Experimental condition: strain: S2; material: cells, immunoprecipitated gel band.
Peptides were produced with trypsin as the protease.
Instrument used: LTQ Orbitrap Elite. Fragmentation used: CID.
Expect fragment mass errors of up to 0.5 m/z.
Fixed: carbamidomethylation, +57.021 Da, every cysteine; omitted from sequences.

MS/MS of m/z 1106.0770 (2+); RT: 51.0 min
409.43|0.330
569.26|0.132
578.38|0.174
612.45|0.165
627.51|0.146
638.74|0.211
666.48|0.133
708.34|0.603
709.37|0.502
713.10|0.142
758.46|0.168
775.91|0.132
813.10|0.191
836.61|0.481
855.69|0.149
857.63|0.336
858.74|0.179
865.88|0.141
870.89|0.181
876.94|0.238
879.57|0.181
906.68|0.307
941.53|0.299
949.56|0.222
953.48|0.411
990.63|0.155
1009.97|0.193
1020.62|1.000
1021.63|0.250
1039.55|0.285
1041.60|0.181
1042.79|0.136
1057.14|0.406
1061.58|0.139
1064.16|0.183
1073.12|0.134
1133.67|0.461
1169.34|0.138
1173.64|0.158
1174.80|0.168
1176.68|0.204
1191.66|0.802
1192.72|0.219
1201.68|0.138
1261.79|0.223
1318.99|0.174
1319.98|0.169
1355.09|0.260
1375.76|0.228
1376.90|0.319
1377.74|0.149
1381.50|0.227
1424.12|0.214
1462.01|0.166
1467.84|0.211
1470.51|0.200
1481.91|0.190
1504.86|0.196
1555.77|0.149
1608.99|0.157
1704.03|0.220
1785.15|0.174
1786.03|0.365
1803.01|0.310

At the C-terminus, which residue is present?
K, that is, lysine.

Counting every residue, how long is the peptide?
Residues: 19.

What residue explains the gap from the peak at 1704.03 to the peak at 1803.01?
Gap 98.98: valine (V), residue mass 99.07.

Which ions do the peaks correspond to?
409.43 → y(3)
578.38 → b(5)-NH3
708.34 → b(6)
836.61 → b(7)
906.68 → y(8)
1020.62 → y(9)
1021.63 → y(9)+i
1061.58 → b(9)-NH3
1133.67 → y(10)
1173.64 → b(10)-H2O
1174.80 → b(10)-NH3
1191.66 → b(10)
1192.72 → b(10)+i
1261.79 → y(11)
1375.76 → y(12)
1376.90 → b(12)
1377.74 → b(12)+i
1504.86 → b(13)
1704.03 → b(15)
1786.03 → b(16)-NH3
1803.01 → b(16)

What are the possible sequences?
[Gln->pyro-Glu]-QQIQNLQNQINAQQAVYVK (confidence 0.99)

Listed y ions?
y3, y8, y9, y10, y11 and y12.